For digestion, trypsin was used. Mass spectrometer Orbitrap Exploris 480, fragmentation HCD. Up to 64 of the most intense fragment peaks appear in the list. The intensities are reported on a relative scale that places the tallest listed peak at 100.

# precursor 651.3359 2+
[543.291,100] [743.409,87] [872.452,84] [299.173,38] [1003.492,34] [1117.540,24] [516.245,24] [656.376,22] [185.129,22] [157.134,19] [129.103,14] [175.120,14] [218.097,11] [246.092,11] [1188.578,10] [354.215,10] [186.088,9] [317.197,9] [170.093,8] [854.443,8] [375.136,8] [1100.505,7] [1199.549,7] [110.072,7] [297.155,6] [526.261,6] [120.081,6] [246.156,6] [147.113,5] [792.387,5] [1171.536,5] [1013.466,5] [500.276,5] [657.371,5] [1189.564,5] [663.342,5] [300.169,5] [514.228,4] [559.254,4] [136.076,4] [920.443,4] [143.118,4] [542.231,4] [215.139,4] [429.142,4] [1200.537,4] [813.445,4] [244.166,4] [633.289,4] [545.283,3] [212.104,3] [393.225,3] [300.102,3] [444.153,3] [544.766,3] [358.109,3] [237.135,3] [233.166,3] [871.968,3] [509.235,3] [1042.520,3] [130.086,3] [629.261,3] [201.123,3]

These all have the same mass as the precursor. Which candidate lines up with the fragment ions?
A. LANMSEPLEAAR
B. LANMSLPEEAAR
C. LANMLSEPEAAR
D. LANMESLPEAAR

D fits best. b and y ions matched in the spectrum: 10 for A, 9 for B, 10 for C and 13 for D.

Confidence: confident, 99%
Fragment annotation: 157.134 = a2 | 175.120 = y1 | 185.129 = b2 | 186.088 = internal AN | 201.123 = internal SL | 218.097 = internal NM-CO | 246.092 = internal NM | 246.156 = y2 | 299.173 = b3 | 300.169 = y3-NH3 | 317.197 = y3 | 375.136 = internal NME | 526.261 = y5-NH3 | 542.231 = b5-NH3 | 543.291 = y5 | 559.254 = b5 | 629.261 = b6-NH3 | 656.376 = y6 | 743.409 = y7 | 854.443 = y8-H2O | 872.452 = y8 | 1003.492 = y9 | 1100.505 = y10-NH3 | 1117.540 = y10 | 1188.578 = y11